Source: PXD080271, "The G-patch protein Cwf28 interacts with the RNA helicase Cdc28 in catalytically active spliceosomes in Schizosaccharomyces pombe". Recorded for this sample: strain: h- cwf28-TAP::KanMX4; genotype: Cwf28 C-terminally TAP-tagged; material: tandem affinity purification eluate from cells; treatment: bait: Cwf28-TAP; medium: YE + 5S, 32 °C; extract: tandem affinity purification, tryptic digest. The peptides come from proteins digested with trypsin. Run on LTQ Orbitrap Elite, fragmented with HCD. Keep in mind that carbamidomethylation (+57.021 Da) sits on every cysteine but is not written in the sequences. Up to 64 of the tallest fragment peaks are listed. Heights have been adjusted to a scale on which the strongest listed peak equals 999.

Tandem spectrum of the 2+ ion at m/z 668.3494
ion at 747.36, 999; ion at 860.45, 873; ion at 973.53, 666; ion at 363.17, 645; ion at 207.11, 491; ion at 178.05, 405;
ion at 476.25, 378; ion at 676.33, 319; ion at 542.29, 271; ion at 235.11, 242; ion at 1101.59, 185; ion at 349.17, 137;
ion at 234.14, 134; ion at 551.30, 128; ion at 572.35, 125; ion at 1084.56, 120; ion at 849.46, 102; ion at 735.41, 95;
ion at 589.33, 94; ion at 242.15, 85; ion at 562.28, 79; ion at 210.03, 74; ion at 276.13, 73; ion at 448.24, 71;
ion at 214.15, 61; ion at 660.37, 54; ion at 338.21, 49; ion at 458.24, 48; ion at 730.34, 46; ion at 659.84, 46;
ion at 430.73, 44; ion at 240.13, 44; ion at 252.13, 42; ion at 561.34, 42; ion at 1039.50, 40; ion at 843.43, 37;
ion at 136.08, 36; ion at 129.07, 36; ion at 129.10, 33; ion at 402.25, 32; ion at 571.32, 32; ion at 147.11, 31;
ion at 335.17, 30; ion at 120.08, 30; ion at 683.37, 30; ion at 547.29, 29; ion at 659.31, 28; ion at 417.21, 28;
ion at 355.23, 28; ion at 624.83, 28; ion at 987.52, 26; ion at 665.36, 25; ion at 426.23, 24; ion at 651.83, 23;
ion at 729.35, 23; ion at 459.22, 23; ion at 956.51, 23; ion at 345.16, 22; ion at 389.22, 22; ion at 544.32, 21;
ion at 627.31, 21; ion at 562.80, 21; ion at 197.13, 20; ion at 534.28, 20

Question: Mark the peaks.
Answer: F immonium = 120.08, y1-H2O = 129.10, y1 = 147.11, a2 = 207.11, int QL-CO = 214.15, y2 = 234.14, b2 = 235.11, int QL = 242.15, int FQ = 276.13, a3 = 335.17, b3-H2O = 345.16, y3 = 349.17, int QLL = 355.23, b3 = 363.17, int FQL = 389.22, y8 2+ = 430.73, y4 = 448.24, b4-H2O = 458.24, b4-NH3 = 459.22, b4 = 476.25, y10-H2O 2+ = 542.29, y10 2+ = 551.30, a5 = 561.34, y5 = 562.28, b5-H2O = 571.32, b5 = 589.33, y11 2+ = 624.83, precursor-NH3 2+ = 659.84, b6 = 660.37, y6 = 676.33, y7-H2O = 729.35, y7-NH3 = 730.34, y7 = 747.36, y8-NH3 = 843.43, y8 = 860.45, y9-NH3 = 956.51, y9 = 973.53, b9 = 987.52, y10 = 1101.59

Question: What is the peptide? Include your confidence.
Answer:
1) SFQLLANNVDSK: secure